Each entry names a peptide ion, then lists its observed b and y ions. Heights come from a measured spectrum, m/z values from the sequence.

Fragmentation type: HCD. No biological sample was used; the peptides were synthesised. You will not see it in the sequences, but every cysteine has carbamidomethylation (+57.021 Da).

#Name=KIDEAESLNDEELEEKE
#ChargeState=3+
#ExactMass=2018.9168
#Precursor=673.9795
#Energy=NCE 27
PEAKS
148.060/51 "y1" | 242.186/7 "b2" | 276.155/62 "y2" | 324.166/7 "y5^2" | 343.671/3 "b6^2" | 357.213/11 "b3" | 387.187/38 "b7^2" | 405.198/51 "y3" | 486.256/22 "b4" | 500.751/3 "b9^2"
510.722/3 "y8^2" | 534.241/64 "y4" | 557.293/33 "b5" | 558.264/24 "b10^2" | 567.743/12 "y9^2" | 622.786/13 "b11^2" | 624.286/4 "y10^2" | 647.325/79 "y5" | 686.336/70 "b6" | 773.368/100 "b7"
776.367/63 "y6" | 808.370/3 "b14^2" | 886.452/60 "b8" | 905.410/34 "y7" | 1000.495/17 "b9" | 1020.437/46 "y8" | 1115.521/18 "b10" | 1134.480/43 "y9" | 1244.564/8 "b11" | 1247.564/3 "y10"
1373.607/9 "b12"

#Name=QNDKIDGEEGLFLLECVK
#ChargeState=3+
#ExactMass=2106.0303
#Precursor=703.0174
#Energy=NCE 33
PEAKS
147.113/20 "y1" | 243.109/3 "b2" | 246.181/7 "y2" | 358.136/5 "b3" | 406.212/34 "y3" | 454.749/3 "y7^2" | 486.231/3 "b4" | 515.228/4 "b9^2" | 535.254/60 "y4" | 543.739/14 "b10^2"
599.315/4 "b5" | 600.281/7 "b11^2" | 648.339/100 "y5" | 714.342/5 "b6" | 761.423/78 "y6" | 771.363/3 "b7" | 875.458/7 "y15^2" | 900.406/4 "b8" | 908.491/78 "y7" | 1021.575/7 "y8"
1078.597/14 "y9" | 1086.470/20 "b10" | 1199.554/8 "b11" | 1207.639/5 "y10"

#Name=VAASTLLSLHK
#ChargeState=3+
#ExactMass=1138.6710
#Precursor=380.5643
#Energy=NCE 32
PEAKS
147.113/17 "y1" | 171.113/43 "b2" | 242.150/13 "b3" | 242.648/3 "y4^2" | 284.172/100 "y2" | 299.190/4 "y5^2" | 329.182/2 "b4" | 355.732/7 "y6^2" | 397.256/33 "y3" | 406.255/8 "y7^2"
430.230/3 "b5" | 449.771/9 "y8^2" | 484.288/91 "y4" | 485.290/21 "y9^2" | 597.372/100 "y5" | 710.456/44 "y6" | 811.504/22 "y7" | 898.536/23 "y8" | 969.573/3 "y9"

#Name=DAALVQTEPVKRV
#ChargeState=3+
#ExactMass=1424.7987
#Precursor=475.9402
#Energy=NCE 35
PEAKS
118.086/1 "y1" | 187.071/100 "b2" | 258.108/52 "b3" | 274.187/8 "y2" | 299.705/18 "y5^2" | 371.193/8 "b4" | 402.282/9 "y3" | 414.751/8 "y7^2" | 470.261/60 "b5" | 478.780/37 "y8^2"
501.351/4 "y4" | 528.314/49 "y9^2" | 584.856/16 "y10^2" | 598.404/94 "y5" | 620.375/18 "y11^2" | 727.446/25 "y6" | 828.494/74 "y7" | 956.552/37 "y8" | 1055.621/8 "y9"

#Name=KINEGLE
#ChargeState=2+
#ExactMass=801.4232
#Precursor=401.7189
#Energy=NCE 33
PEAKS
148.060/100 "y1" | 242.186/6 "b2" | 243.140/4 "b4^2" | 261.145/6 "y2" | 356.229/9 "b3" | 485.272/12 "b4" | 542.293/20 "b5" | 655.377/9 "b6"

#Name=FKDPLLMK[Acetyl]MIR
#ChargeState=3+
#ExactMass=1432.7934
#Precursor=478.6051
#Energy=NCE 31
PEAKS
175.119/15 "y1" | 276.171/5 "b2" | 288.203/14 "y2" | 295.178/9 "y4^2" | 360.698/13 "y5^2" | 391.198/14 "b3" | 417.240/4 "y6^2" | 419.243/42 "y3" | 488.250/9 "b4" | 589.349/74 "y4"
601.334/34 "b5" | 714.419/19 "b6" | 720.390/100 "y5" | 833.474/31 "y6" | 845.459/4 "b7" | 946.558/1 "y7" | 1043.610/1 "y8"

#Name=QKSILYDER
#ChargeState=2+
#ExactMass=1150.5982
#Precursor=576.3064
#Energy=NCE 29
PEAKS
175.119/12 "y1" | 257.161/11 "b2" | 304.162/91 "y2" | 344.193/3 "b3" | 419.188/7 "y3" | 457.277/5 "b4" | 570.361/4 "b5" | 582.252/17 "y4" | 695.336/28 "y5" | 733.424/2 "b6"
808.420/14 "y6" | 848.451/27 "b7" | 895.452/100 "y7"

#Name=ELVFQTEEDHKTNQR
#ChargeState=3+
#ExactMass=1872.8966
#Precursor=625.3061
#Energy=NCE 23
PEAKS
243.134/24 "b2" | 342.202/10 "b3" | 392.215/5 "y6^2" | 514.249/2 "y8^2" | 578.771/7 "y9^2" | 629.295/45 "y10^2" | 693.324/40 "y11^2" | 766.858/100 "y12^2" | 816.392/52 "y13^2"

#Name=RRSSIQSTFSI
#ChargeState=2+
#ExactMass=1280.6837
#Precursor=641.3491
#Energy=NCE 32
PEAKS
219.134/60 "y2" | 364.712/20 "b6^2" | 408.228/20 "b7^2" | 458.752/60 "b8^2" | 532.286/60 "b9^2" | 575.802/100 "b10^2"

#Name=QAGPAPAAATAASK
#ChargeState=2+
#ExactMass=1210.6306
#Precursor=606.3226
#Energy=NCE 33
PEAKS
147.113/7 "y1" | 200.103/32 "b2" | 234.145/14 "y2" | 257.124/10 "b3" | 305.182/9 "y3" | 354.177/1 "b4" | 376.219/9 "y4" | 394.219/60 "y9^2" | 425.214/4 "b5" | 429.738/2 "y10^2"
477.267/12 "y5" | 478.264/7 "y11^2" | 506.775/4 "y12^2" | 548.304/11 "y6" | 619.341/18 "y7" | 690.378/11 "y8" | 787.431/100 "y9" | 858.468/9 "y10" | 955.521/15 "y11" | 1012.542/27 "y12"
1083.579/4 "y13"

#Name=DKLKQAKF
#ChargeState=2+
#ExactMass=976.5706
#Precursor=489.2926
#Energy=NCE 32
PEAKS
166.086/87 "y1" | 244.129/47 "b2" | 294.181/50 "y2" | 357.213/33 "b3" | 365.218/18 "y3" | 406.753/100 "b7^2" | 431.779/57 "y7^2" | 493.277/22 "y4" | 613.367/42 "b5" | 621.372/69 "y5"
684.404/60 "b6" | 734.456/87 "y6"

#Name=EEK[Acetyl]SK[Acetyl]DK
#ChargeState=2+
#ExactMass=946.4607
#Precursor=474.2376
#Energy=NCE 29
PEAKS
147.113/15 "y1" | 259.092/2 "b2" | 262.140/21 "y2" | 345.195/28 "y5^2" | 429.198/3 "b3" | 432.245/28 "y3" | 519.277/100 "y4" | 689.383/31 "y5" | 818.425/1 "y6"

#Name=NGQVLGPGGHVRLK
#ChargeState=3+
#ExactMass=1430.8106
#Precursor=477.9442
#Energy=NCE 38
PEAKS
147.113/7 "y1" | 172.072/20 "b2" | 260.197/4 "y2" | 300.130/25 "b3" | 326.716/6 "y5^2" | 355.227/6 "y6^2" | 383.738/10 "y7^2" | 399.199/3 "b4" | 416.298/12 "y3" | 432.264/71 "y8^2"
460.775/100 "y9^2" | 515.366/16 "y4" | 517.317/30 "y10^2" | 566.851/6 "y11^2" | 652.425/11 "y5" | 709.447/12 "y6" | 766.468/32 "y7" | 863.521/18 "y8" | 920.542/34 "y9" | 1033.626/7 "y10"